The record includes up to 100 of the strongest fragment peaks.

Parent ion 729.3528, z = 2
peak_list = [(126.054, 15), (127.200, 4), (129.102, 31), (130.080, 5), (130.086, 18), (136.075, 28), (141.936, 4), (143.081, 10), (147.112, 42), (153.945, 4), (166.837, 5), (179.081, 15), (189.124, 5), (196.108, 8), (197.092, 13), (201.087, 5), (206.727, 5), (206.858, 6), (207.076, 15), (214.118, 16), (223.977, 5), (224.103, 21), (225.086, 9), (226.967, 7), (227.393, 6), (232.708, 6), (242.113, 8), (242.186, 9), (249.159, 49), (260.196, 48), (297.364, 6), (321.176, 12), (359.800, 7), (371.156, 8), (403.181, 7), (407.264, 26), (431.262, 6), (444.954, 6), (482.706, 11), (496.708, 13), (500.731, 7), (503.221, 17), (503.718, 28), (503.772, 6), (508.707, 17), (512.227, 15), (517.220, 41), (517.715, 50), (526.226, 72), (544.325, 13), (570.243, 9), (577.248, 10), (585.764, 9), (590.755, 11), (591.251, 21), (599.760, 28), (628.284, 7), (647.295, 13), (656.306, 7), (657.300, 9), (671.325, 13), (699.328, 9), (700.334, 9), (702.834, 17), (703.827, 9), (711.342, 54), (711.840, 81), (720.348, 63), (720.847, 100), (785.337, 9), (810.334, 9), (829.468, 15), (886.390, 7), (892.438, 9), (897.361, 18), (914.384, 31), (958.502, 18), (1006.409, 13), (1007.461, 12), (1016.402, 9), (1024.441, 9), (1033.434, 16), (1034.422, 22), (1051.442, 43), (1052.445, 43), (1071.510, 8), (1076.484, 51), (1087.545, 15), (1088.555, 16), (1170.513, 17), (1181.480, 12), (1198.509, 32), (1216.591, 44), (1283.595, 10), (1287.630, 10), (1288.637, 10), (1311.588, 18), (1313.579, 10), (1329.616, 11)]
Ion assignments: 147.112 is y1+ | 260.196 is y2+ | 407.264 is y3+ | 544.325 is y4+ | 829.468 is y6+ | 958.502 is y7+ | 1087.545 is y8+ | 1216.591 is y9+ | 1287.630 is y10+ | 242.113 is b2+ | 371.156 is b3+ | 785.337 is b6+ | 914.384 is b7+ | 1051.442 is b8+ | 526.226 is b8++ | 1198.509 is b9+ | 599.760 is b9++ | 1311.588 is b10+ | 656.306 is b10++ | 129.102 is y1-H2O+ | 130.086 is y1-NH3+ | 242.186 is y2-H2O+ | 224.103 is b2-H2O+ | 225.086 is b2-NH3+ | 897.361 is b7-NH3+ | 1033.434 is b8-H2O+ | 1034.422 is b8-NH3+ | 517.220 is b8-H2O++ | 517.715 is b8-NH3++ | 1181.480 is b9-NH3+ | 590.755 is b9-H2O++ | 591.251 is b9-NH3++ | 647.295 is b10-H2O++ | 143.081 is a1+ | 214.118 is a2+ | 886.390 is a7+ | 1170.513 is a9+ | 1283.595 is a10+ | 720.348 is precursor-H2O++ | 720.847 is precursor-NH3++ | 201.087 is int(AE) | 1052.445 is b8+ iso1 | 1088.555 is y8+ iso1 | 1288.637 is y10+ iso1
Leading candidate: (+42.01)-QAEEEREHFLK
How sure: 0.85
PTMs: acetylation on the N-terminus | Mass error: -2.5 ppm | Matched intensity: 59% | Stretches of unproven order: none

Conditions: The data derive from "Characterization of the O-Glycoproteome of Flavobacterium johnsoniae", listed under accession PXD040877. Sampled organism(s): Flavobacterium johnsoniae UW101. Recorded for this sample: strain: UW101; extract: SDS-PAGE gel bands, trypsin digest. Cleaved with trypsin. Run on Orbitrap Fusion Lumos.